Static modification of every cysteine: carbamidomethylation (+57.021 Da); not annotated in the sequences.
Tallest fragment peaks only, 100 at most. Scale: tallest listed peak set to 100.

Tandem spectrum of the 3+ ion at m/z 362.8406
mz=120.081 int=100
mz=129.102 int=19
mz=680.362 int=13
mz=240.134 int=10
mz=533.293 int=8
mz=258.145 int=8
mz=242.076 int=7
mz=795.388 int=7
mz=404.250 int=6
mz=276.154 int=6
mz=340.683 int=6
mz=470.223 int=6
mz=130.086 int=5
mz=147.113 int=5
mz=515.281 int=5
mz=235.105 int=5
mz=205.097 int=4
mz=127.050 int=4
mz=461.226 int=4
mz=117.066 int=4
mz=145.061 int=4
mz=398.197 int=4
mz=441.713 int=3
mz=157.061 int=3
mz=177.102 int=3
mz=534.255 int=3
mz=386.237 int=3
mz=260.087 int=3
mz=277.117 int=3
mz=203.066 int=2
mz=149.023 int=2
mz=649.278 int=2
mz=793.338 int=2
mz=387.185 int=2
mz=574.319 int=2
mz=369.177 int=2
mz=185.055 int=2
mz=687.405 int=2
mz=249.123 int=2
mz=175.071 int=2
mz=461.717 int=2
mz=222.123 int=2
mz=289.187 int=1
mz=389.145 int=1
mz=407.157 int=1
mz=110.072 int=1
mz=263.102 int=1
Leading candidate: FGSDFEKEK
ID confidence: very strong, 99%
Modified residues: none | Explained intensity: 88% | Backbone bonds with an ion: 8 of 8 | Neutral mass: 1085.500 Da | Order not fixed by the main ion series: none
Annotation:
Imm-F	120.081
y1-H2O	129.102
y5	680.362
y4	533.293
y2-H2O	258.145
internal-GSD-H2O	242.076
y6	795.388
y3	404.250
y2	276.154
y5++	340.683
y8++	470.223
y1-NH3	130.086
y1	147.113
y4-H2O	515.281
internal-DF-CO	235.105
b2	205.097
internal-GS-H2O	127.050
internal-GS-CO	117.066
internal-GS	145.061
y6++	398.197
y7++	441.713
a2	177.102
internal-FEKE	534.255
y3-H2O	386.237
internal-GSD	260.087
internal-FE	277.117
internal-SD	203.066
internal-EKE	387.185
internal-EKE-H2O	369.177
internal-SD-H2O	185.055
internal-FE-CO	249.123
internal-SD-CO	175.071
b4-H2O	389.145
b4	407.157
internal-DF	263.102

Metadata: The origin of the sample is Homo sapiens. Fragmentation = HCD.